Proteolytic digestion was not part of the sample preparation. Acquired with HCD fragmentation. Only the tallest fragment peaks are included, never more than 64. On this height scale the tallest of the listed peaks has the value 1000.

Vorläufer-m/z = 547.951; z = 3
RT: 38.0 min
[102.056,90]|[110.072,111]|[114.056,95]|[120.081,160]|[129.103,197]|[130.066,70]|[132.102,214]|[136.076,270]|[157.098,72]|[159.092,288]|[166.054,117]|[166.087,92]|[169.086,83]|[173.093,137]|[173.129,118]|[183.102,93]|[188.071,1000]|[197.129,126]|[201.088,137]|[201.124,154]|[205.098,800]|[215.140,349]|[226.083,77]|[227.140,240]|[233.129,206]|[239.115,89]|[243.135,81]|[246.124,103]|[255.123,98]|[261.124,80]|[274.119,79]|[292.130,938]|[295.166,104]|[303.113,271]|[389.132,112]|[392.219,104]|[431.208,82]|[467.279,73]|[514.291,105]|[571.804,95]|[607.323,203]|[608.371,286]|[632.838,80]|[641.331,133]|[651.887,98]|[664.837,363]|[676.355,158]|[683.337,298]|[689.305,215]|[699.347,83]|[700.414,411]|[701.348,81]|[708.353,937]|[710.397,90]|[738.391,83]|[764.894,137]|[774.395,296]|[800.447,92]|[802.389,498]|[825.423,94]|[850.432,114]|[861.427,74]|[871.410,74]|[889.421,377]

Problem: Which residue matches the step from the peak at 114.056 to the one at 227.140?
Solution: For a gap of 113.084, the match is leucine or isoleucine (L/I), with residue mass 113.084.

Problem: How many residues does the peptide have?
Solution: Number of residues: 14.

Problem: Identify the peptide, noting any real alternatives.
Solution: (ac)-ALSDADVQKQIKHM(ox)
How sure: 99%

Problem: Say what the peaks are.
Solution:
* 166.05 = y1
* 303.11 = y2
* 431.21 = y3
* 800.45 = y6
* 514.29 = y8 2+
* 571.80 = y9 2+
* 607.32 = y10 2+
* 664.84 = y11 2+
* 708.35 = y12 2+
* 764.89 = y13 2+
* 114.06 = b1
* 227.14 = b2
* 102.06 = y1-CH4SO
* 239.12 = y2-CH4SO
* 632.84 = y11-CH4SO 2+
* 676.36 = y12-CH4SO 2+
* 699.35 = y12-H2O 2+
* 389.13 = internal-SDAD
* 110.07 = immonium H

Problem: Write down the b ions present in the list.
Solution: b1 and b2.

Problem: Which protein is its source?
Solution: V-type proton ATPase subunit E 1 (Atp6v1e1, P50518), residues 2 to 15.

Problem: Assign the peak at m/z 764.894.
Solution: At m/z 764.894 the ion is y13 2+, which denotes the last 13 residues (LSDADVQKQIKHM), charge 2+.

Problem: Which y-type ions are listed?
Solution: y1, y2, y3, y6, y8, y9, y10, y11, y12 and y13.